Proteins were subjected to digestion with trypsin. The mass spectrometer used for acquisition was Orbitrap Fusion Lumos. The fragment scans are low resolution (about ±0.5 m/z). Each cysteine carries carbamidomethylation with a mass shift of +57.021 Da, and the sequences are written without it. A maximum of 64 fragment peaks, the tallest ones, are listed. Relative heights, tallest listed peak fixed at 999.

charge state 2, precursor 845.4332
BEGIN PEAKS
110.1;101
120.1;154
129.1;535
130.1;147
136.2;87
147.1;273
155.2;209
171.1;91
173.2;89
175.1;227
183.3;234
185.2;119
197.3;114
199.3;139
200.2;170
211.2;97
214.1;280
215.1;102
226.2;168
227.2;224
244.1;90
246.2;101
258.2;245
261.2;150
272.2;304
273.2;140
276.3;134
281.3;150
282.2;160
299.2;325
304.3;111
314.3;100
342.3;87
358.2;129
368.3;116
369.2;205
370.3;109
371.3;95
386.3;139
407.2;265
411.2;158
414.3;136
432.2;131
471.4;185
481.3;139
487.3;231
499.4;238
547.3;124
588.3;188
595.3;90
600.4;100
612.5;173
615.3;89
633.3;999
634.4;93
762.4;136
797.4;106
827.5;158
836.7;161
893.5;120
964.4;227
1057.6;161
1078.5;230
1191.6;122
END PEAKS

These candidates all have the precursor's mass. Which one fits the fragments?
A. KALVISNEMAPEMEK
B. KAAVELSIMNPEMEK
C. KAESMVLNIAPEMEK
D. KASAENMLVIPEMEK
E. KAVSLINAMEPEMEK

Candidate E: KAVSLINAMEPEMEK. Compare the matched b and y ions: 9 for A, 11 for B, 7 for C, 8 for D and 16 for E.

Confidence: secure
Fragment matches: 147.1 y1+, 276.3 y2+, 407.2 y3+, 633.3 y5+, 762.4 y6+, 893.5 y7+, 964.4 y8+, 1078.5 y9+, 1191.6 y10+, 200.2 b2+, 299.2 b3+, 386.3 b4+, 499.4 b5+, 612.5 b6+, 797.4 b8+, 1057.6 b10+, 129.1 y1-H2O+, 258.2 y2-H2O+, 615.3 y5-H2O+, 281.3 b3-H2O+, 282.2 b3-NH3+, 368.3 b4-H2O+, 369.2 b4-NH3+, 481.3 b5-H2O+, 595.3 b6-NH3+, 358.2 a4+, 471.4 a5+, 836.7 precursor-H2O++, 634.4 y5+ isotope